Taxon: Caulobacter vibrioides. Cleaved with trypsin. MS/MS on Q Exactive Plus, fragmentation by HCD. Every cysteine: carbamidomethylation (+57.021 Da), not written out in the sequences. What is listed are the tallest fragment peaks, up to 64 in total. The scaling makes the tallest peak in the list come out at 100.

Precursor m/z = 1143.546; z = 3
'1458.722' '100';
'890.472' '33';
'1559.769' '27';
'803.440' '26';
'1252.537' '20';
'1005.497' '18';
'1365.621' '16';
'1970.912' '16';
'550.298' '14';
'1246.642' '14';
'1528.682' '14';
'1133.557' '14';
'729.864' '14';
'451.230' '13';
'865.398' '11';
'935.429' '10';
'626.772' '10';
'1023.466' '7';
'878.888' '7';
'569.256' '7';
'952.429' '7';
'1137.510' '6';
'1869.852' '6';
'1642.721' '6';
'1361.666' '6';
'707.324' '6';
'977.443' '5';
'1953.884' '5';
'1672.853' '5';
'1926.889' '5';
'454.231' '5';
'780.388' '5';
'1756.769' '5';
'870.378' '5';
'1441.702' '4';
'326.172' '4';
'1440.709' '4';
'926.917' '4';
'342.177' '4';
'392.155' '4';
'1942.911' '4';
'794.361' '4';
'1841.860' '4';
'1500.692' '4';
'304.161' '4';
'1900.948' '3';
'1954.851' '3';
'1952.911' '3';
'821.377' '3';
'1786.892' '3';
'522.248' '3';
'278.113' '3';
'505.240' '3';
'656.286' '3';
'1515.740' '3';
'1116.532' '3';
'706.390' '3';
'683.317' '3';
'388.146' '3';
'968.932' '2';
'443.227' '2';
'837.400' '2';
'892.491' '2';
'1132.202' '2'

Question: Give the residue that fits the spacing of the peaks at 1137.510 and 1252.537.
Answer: Difference 115.027, in line with aspartate (D) (residue mass 115.027).

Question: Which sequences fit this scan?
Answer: MAYRANSASANDLYNNLTPDLQDSPGVVFER
ID confidence: secure

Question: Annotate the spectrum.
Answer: [(304.161, "y2"), (451.230, "y3"), (550.298, "y4"), (706.390, "y6"), (803.440, "y7"), (890.472, "y8"), (1005.497, "y9"), (1133.557, "y10"), (1246.642, "y11"), (1361.666, "y12"), (1458.722, "y13"), (729.864, "y13++"), (1559.769, "y14"), (780.388, "y14++"), (1672.853, "y15"), (1786.892, "y16"), (1900.948, "y17"), (522.248, "b4"), (707.324, "b6"), (794.361, "b7"), (865.398, "b8"), (952.429, "b9"), (1023.466, "b10"), (1137.510, "b11"), (569.256, "b11++"), (1252.537, "b12"), (626.772, "b12++"), (1365.621, "b13"), (683.317, "b13++"), (1528.682, "b14"), (1642.721, "b15"), (1756.769, "b16"), (878.888, "b16++"), (1869.852, "b17"), (935.429, "b17++"), (1970.912, "b18"), (1116.532, "y10-NH3"), (1440.709, "y13-H2O"), (1441.702, "y13-NH3"), (870.378, "b16-NH3++"), (926.917, "b17-NH3++"), (1953.884, "b18-NH3"), (977.443, "b18-NH3++"), (837.400, "a8"), (1500.692, "a14"), (1841.860, "a17"), (1942.911, "a18"), (278.113, "internal-YN"), (326.172, "internal-PDL"), (342.177, "internal-NNL"), (388.146, "internal-SAND"), (392.155, "internal-YNN"), (443.227, "internal-NNLT"), (454.231, "internal-PDLQ"), (505.240, "internal-LYNN"), (656.286, "internal-PDLQDS")]

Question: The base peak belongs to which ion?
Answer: The ion observed at m/z 1458.722 is y13. It represents the last 13 residues (PDLQDSPGVVFER), charge 1+.